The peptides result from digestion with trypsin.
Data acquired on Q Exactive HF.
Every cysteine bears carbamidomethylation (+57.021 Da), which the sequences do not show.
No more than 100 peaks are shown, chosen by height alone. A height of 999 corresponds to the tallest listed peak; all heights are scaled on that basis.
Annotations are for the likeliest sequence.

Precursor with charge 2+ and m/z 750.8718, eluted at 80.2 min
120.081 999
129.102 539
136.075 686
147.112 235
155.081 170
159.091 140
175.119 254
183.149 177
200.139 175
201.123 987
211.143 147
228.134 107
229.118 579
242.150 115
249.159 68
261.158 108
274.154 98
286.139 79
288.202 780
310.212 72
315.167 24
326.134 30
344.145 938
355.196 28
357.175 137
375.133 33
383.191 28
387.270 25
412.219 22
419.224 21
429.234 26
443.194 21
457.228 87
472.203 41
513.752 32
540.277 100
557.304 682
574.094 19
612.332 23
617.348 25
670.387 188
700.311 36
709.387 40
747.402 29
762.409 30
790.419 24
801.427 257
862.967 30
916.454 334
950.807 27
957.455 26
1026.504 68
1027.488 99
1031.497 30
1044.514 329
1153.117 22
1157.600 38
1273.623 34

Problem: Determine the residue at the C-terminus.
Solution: R = arginine.

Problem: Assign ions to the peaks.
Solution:
175.119	y1
288.202	y2
557.304	y5
670.387	y6
801.427	y7
916.454	y8
1044.514	y9
1157.600	y10
229.118	b2
344.145	b3
457.228	b4
700.311	b6
540.277	y5-NH3
1026.504	y9-H2O
1027.488	y9-NH3
513.752	y9-H2O^2+
326.134	b3-H2O
201.123	a2
429.234	a4
155.081	internal PG
183.149	internal LP-CO
211.143	internal LP
242.150	internal IQ
286.139	internal GDL
357.175	internal DIQ
375.133	internal QDM
383.191	internal LPGD
472.203	internal DIQD

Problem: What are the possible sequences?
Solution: DLDIQDMLPGDLR, very strong, 99%

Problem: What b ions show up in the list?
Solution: b2, b3, b4 and b6.

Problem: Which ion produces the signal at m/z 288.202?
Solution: m/z 288.202 is assigned as y2, that is, the last 2 residues (LR), charge 1+.

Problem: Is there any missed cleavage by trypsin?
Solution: No.

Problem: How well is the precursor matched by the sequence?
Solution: Compared with the calculated m/z (750.8718), the error amounts to 0.0 ppm.